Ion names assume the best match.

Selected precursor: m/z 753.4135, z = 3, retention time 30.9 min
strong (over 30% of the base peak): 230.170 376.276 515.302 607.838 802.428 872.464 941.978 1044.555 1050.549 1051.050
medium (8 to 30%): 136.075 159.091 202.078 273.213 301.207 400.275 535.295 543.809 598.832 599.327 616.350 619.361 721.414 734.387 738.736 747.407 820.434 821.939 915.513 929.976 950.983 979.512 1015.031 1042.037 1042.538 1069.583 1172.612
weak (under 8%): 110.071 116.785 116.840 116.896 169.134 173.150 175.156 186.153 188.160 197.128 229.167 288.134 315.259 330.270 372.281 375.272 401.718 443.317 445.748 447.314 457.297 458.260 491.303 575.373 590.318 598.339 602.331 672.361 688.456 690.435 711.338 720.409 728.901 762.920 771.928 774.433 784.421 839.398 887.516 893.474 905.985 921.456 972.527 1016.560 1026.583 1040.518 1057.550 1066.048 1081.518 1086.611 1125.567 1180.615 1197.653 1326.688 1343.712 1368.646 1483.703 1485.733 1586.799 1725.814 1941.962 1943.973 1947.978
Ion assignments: {"y(1)+": 376.28, "y(2)+": 491.30, "y(3)+": 619.36, "y(4)+": 734.39, "y(5)++": 445.75, "y(7)+": 1086.61, "y(7)++": 543.81, "y(8)++": 607.84, "y(9)+": 1343.71, "y(9)++": 672.36, "y(10)++": 728.90, "y(11)++": 821.94, "y(12)++": 872.46, "y(13)++": 929.98, "y(14)++": 979.51, "b(1)+": 301.21, "b(2)+": 400.28, "b(3)+": 515.30, "b(4)+": 616.35, "b(5)+": 802.43, "b(6)+": 915.51, "b(7)+": 1044.56, "b(8)+": 1172.61, "b(11)++": 762.92, "b(12)++": 820.43, "b(14)++": 941.98, "y(3)-NH3+": 602.33, "y(6)-NH3+": 972.53, "y(7)-NH3+": 1069.58, "y(7)-NH3++": 535.30, "y(8)-H2O++": 598.83, "y(8)-NH3++": 599.33, "y(9)-NH3+": 1326.69, "y(13)-NH3++": 921.46, "b(4)-H2O+": 598.34, "b(5)-H2O+": 784.42, "a(1)+": 273.21, "a(2)+": 372.28, "a(5)+": 774.43, "a(6)+": 887.52, "a(7)+": 1016.56, "p-H2O+++": 747.41, "internal PV-CO": 169.13, "internal PV": 197.13, "internal TW": 288.13, "internal PVRDQD": 711.34, "imm. W": 159.09, "cleaved tag": 230.17}
Peptide matches:
- (+229.16)-AVDTWIEQPVRDQDK(+229.16) 99%
Theoretical neutral mass: 2257.2108 Da
Precursor mass error: +3.5 ppm
Intensity explained: 65%
Residues whose order the peaks leave open: P9-V10

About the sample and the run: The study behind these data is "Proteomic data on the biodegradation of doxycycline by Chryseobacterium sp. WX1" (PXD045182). Material from Chryseobacterium sp. P567 was analysed. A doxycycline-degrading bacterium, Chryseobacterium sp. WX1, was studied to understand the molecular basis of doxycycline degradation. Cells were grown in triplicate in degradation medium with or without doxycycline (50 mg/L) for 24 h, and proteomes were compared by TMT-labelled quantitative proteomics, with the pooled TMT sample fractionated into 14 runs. The proteins had been digested by trypsin. Note that the data were acquired on Orbitrap Exploris 480 with HCD fragmentation.